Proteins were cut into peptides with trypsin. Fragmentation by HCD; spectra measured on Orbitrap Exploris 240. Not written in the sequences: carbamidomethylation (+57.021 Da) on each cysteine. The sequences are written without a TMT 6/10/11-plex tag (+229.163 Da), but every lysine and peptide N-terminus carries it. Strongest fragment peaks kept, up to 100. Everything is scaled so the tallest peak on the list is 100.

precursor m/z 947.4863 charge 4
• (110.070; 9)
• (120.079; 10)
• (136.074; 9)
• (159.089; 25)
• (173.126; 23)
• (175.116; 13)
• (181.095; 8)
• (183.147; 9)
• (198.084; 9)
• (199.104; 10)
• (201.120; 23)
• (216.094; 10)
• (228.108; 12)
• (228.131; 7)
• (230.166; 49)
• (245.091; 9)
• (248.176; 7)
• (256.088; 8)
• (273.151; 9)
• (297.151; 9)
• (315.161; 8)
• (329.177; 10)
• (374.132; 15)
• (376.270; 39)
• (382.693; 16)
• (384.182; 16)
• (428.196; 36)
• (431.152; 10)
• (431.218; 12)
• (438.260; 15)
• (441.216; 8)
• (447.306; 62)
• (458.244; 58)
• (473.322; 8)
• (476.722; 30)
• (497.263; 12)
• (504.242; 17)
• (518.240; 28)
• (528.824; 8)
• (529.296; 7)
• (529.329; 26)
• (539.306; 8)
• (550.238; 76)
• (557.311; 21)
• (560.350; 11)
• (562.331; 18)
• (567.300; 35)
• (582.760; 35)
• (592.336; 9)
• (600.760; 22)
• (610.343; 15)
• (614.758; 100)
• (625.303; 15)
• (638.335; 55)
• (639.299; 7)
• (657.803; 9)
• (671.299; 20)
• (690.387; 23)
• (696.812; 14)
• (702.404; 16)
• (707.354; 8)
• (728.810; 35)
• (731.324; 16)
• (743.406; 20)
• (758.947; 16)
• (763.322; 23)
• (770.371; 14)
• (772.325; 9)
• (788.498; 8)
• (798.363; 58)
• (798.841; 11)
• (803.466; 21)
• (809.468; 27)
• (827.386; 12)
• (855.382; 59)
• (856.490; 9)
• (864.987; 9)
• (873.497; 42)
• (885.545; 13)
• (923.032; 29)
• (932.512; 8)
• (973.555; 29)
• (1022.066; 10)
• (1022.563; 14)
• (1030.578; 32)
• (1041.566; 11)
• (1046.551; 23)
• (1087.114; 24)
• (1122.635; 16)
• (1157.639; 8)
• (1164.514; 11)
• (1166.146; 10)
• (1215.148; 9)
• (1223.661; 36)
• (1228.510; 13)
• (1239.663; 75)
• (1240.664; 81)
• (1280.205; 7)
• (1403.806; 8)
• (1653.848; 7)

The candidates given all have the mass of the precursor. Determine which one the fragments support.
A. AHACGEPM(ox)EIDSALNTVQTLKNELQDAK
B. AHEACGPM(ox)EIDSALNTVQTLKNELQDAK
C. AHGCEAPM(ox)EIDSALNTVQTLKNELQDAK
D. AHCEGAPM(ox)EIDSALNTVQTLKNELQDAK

AHEACGPM(ox)EIDSALNTVQTLKNELQDAK, listed as B.

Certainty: almost certain, 99%
Peak assignments:
  110.070 immonium H
  173.126 internal-TV-CO
  198.084 internal-NT-H2O
  201.120 internal-TV
  216.094 internal-NT
  228.131 internal-LN
  230.166 intact tag
  245.091 internal-PM(ox)
  297.151 internal-NTV-H2O
  315.161 internal-NTV
  329.177 internal-LNT
  374.132 internal-PM(ox)E
  376.270 y1
  428.196 b6^2
  431.152 internal-GPM(ox)E
  438.260 b2
  447.306 y2
  458.244 y6-NH3^2
  476.722 b7^2
  539.306 a3
  550.238 b8^2
  562.331 y3
  567.300 b3
  610.343 a4
  614.758 b9^2
  638.335 b4
  671.299 b10^2
  690.387 y4
  702.404 y8^2
  728.810 b11^2
  758.947 y9^2
  763.322 b12-H2O^2
  770.371 a5
  772.325 b12^2
  798.363 b5
  798.841 b13-H2O^2
  803.466 y5
  809.468 y10^2
  827.386 a6
  855.382 b6
  864.987 y11-NH3^2
  873.497 y11^2
  923.032 y12^2
  932.512 y6
  973.555 y13^2
  1022.066 y14-NH3^2
  1022.563 y14-NH3^2 M+1
  1030.578 y14^2
  1046.551 y7
  1087.114 y15^2
  1122.635 y16^2
  1157.639 y17-NH3^2
  1164.514 b9-CH4SO
  1166.146 y17^2
  1215.148 y18-NH3^2
  1223.661 y18^2
  1228.510 b9
  1280.205 y19^2
  1403.806 y8